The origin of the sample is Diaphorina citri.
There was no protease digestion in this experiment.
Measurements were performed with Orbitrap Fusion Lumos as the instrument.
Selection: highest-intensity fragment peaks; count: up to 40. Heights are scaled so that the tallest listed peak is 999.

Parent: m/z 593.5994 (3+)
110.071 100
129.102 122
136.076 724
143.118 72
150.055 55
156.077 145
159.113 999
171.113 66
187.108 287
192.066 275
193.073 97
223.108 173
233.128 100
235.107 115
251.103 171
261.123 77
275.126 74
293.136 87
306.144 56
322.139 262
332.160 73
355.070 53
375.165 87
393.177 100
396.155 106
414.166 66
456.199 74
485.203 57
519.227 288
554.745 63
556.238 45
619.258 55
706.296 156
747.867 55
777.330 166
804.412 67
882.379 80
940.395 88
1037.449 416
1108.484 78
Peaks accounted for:
156.077 → y1 +H
293.136 → y2 +H
456.199 → y3 +Y
619.258 → y4 +Y
706.296 → y5 +S
777.330 → y6 +A
940.395 → y7 +Y
1037.449 → y8 +P
519.227 → y8++
1108.484 → y9 +A
554.745 → y9++
187.108 → b2 +SV
275.126 → y2-H2O
332.160 → b3-H2O
159.113 → a2
223.108 → internal YS-CO
233.128 → internal PY-CO
235.107 → internal YA
251.103 → internal YS
261.123 → internal PY
306.144 → internal YAA
322.139 → internal SYA
393.177 → internal SYAA
396.155 → internal YSY-H2O
414.166 → internal YSY
485.203 → internal YSYA
110.071 → immonium H
136.076 → immonium Y
Shortlist:
* SVYSYAAPYASYYHH - 99%
Theoretical neutral mass: 1777.7736 Da
Intensity explained: 83%
Source protein: Cuticle protein 12.5-like (LOC103511709, A0A1S3D5E8)
Location: 141-155
Protein's organism: Diaphorina citri
Neutral mass: 1777.776 Da